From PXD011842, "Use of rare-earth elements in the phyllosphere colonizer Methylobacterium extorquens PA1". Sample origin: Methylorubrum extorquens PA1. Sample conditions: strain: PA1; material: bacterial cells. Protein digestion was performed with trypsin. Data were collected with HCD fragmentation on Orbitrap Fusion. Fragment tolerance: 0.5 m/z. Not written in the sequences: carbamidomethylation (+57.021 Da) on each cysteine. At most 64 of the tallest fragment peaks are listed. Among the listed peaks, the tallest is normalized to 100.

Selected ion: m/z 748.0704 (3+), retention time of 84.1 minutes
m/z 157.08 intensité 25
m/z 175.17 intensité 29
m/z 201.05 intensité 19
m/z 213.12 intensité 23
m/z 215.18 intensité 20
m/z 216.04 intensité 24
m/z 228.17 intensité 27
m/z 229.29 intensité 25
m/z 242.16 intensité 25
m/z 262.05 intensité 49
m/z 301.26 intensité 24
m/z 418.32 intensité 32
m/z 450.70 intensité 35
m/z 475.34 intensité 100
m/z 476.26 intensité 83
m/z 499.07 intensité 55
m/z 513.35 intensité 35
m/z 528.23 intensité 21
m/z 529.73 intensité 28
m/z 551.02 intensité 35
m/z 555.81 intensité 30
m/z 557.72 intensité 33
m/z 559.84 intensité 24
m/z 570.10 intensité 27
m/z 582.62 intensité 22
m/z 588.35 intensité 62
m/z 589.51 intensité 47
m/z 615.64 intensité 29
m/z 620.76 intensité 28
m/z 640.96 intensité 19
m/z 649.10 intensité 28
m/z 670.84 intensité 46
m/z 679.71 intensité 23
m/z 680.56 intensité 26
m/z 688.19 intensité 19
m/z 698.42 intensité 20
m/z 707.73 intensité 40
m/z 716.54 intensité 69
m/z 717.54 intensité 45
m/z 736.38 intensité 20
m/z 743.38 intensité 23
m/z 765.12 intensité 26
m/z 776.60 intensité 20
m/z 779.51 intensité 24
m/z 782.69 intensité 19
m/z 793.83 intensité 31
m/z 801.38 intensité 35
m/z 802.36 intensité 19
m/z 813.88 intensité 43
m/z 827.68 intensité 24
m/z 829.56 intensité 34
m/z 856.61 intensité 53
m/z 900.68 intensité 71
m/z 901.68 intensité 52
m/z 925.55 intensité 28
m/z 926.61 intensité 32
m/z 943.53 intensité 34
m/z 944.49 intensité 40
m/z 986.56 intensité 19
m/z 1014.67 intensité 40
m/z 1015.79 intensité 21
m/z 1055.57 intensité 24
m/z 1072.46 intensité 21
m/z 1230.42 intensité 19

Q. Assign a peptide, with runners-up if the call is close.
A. RLWDDGLSASQIALQIGGVSR
Confidence: near certain

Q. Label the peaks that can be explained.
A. 157.08 [y1-H2O]; 175.17 [y1]; 242.16 [a2]; 262.05 [y2]; 418.32 [y4]; 475.34 [y5]; 588.35 [y6]; 615.64 [b11^2+]; 698.42 [y7-H2O or b13-H2O^2+]; 707.73 [b13^2+]; 716.54 [y7]; 743.38 [b6]; 829.56 [y8]; 856.61 [b7]; 900.68 [y9]; 901.68 [y9 iso1]; 925.55 [b8-H2O]; 943.53 [b8]; 1014.67 [b9]; 1015.79 [b9 iso1]